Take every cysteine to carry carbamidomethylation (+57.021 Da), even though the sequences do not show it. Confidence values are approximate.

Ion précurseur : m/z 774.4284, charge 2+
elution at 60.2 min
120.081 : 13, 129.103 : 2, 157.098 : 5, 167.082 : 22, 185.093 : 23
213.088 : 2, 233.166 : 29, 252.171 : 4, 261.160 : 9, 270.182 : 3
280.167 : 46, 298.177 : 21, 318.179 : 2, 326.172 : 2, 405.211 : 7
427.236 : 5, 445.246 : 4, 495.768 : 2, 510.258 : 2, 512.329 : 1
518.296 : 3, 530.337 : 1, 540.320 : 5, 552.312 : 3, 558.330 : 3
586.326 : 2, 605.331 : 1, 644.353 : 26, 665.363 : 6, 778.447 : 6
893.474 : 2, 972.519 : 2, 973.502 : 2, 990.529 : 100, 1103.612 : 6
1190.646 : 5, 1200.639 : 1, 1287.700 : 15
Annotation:
m/z 318.179: y3 +GNK
m/z 405.211: y4 +S
m/z 518.296: y5 +L
m/z 665.363: y6 +F
m/z 778.447: y7 +I
m/z 893.474: y8 +D
m/z 990.529: y9 +P
m/z 495.768: y9(2+)
m/z 1103.612: y10 +I
m/z 552.312: y10(2+)
m/z 1190.646: y11 +S
m/z 644.353: y12(2+) +P
m/z 261.160: b2 +FI
m/z 445.246: b4 +PS
m/z 558.330: b5 +I
m/z 1287.700: b12
m/z 129.103: y1-18
m/z 972.519: y9-18
m/z 973.502: y9-17
m/z 427.236: b4-18
m/z 540.320: b5-18
m/z 233.166: a2
m/z 530.337: a5
m/z 157.098: int(PS-28)
m/z 167.082: int(PS-18)
m/z 185.093: int(PS)
m/z 213.088: int(PD)
m/z 280.167: int(IPS-18)
m/z 298.177: int(IPS)
m/z 326.172: int(IPD)
m/z 510.258: int(PSIPD)
m/z 586.326: int(PDIFL)
m/z 120.081: imm(F)
ID: FIPSIPDIFLSGNK (confident)
Chemical formula: C74H114N16O20 | Theoretical neutral mass: 1546.8395 Da | Backbone bonds with an ion: 11 of 13 | Measured neutral mass: 1546.842 Da | Order taken from the database: F1-I2, N13-K14

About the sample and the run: Sample species: Homo sapiens. The data were collected using HCD fragmentation.